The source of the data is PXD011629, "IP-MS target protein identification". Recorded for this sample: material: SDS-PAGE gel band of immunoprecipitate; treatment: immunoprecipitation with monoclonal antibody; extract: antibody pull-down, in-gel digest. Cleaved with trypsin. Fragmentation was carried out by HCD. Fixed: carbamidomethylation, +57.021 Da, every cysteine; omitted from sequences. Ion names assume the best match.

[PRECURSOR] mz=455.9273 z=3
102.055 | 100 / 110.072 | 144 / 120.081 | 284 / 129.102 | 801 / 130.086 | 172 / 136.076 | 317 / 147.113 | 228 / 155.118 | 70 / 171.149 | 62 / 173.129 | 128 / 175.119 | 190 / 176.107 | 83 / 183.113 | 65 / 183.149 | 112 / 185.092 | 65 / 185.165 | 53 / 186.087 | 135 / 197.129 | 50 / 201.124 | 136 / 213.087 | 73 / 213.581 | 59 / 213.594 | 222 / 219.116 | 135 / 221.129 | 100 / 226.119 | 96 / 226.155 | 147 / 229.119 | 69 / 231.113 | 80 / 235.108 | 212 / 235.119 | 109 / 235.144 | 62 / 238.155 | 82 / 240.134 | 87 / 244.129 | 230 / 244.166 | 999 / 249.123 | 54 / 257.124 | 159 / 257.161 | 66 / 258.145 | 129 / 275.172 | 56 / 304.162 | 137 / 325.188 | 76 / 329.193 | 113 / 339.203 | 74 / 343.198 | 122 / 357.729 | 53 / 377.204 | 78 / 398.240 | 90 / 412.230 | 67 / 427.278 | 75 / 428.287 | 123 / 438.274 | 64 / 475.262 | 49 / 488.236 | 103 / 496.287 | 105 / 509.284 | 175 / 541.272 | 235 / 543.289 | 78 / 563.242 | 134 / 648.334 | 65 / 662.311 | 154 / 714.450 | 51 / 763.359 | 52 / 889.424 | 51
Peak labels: 147.113 = y(1); 275.172 = y(2); 412.230 = y(3); 509.284 = y(4); 496.287 = y(9)++; 129.102 = y(1)-H2O; 130.086 = y(1)-NH3; 257.161 = y(2)-H2O; 258.145 = y(2)-NH3; 183.113 = b(2)-CH4SO; 219.116 = a(2); 110.072 = imm(H)
Leading candidate: M(+15.99)VKPGSIKPHQK
Confidence: 0.85
Alternatives: MVKP(+15.99)GSIKPHQK [0.05]
The doubt is over which residue is modified.
PTMs: oxidation on M1; Calculated mass: 1364.7598 Da; Protein's organism: Homo sapiens; Neutral mass: 1364.760 Da; Peptide ends: one end was not made by the enzyme; Order not shown by the fragments: M1-K3, P4-K8